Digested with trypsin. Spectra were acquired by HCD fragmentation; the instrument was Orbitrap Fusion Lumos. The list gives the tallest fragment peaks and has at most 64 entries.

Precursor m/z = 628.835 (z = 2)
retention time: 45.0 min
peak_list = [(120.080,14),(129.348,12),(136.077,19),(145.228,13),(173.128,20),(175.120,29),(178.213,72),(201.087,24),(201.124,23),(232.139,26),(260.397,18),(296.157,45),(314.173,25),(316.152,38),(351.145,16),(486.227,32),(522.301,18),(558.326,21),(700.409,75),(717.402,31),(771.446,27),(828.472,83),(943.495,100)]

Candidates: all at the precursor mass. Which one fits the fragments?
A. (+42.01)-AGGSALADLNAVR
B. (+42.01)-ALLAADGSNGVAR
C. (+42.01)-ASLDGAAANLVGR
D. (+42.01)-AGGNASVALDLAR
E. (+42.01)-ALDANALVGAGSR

Candidate C: (+42.01)-ASLDGAAANLVGR. b and y ions matched to peaks: 1 for A, 1 for B, 10 for C, 1 for D and 1 for E.

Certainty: very strong, 99%
Annotated peaks:
- 173.13: internal SL-CO
- 175.12: y1
- 201.09: b2
- 201.12: internal SL
- 232.14: y2
- 296.16: b3-H2O
- 314.17: b3
- 316.15: internal SLD
- 486.23: b5
- 558.33: y5
- 700.41: y7
- 771.45: y8
- 828.47: y9
- 943.50: y10